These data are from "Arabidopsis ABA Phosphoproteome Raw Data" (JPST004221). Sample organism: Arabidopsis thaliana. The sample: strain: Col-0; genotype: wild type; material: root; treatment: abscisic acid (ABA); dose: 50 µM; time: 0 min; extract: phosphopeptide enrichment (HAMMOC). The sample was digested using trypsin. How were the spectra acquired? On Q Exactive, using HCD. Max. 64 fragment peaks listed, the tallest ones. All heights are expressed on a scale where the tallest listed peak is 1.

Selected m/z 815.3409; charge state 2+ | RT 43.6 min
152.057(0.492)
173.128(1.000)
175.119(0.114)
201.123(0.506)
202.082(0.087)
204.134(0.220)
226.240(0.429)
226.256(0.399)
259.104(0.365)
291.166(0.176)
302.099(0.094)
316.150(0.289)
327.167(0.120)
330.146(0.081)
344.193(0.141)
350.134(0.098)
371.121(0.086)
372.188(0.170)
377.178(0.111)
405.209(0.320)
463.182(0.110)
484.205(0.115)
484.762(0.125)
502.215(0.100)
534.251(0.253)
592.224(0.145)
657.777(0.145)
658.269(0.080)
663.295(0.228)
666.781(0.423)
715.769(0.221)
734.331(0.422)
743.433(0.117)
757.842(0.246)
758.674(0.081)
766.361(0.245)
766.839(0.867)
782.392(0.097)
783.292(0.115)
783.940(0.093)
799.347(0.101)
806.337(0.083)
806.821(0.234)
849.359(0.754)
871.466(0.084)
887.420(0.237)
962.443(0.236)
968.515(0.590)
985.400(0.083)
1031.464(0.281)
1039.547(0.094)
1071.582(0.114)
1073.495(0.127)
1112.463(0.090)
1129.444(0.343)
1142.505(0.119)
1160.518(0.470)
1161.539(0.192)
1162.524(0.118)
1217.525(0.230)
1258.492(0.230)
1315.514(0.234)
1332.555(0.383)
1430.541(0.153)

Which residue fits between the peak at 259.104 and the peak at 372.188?
The gap equals 113.084 and corresponds to leucine or isoleucine (L/I), which has a residue mass of 113.084.

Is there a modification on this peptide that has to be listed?
Yes, this peptide carries phosphorylation on S9.

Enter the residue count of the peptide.
15 residues.

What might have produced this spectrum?
SNGISDAAS[+79.9663]EQISDR
Estimated confidence: strong
Competing matches: SNGISDAASEQIS[+79.9663]DR, very weak
Too few site-determining ions to place the modification firmly.

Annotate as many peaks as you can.
  175.119 y(1)
  377.178 y(3)
  985.400 y(8)
  1258.492 y(11)
  202.082 b(2)
  259.104 b(3)
  372.188 b(4)
  887.420 y(8)-H3PO4
  1073.495 y(10)-H3PO4
  1160.518 y(11)-H3PO4
  344.193 a(4)
  806.337 precursor-H2O(2+)
  806.821 precursor-NH3(2+)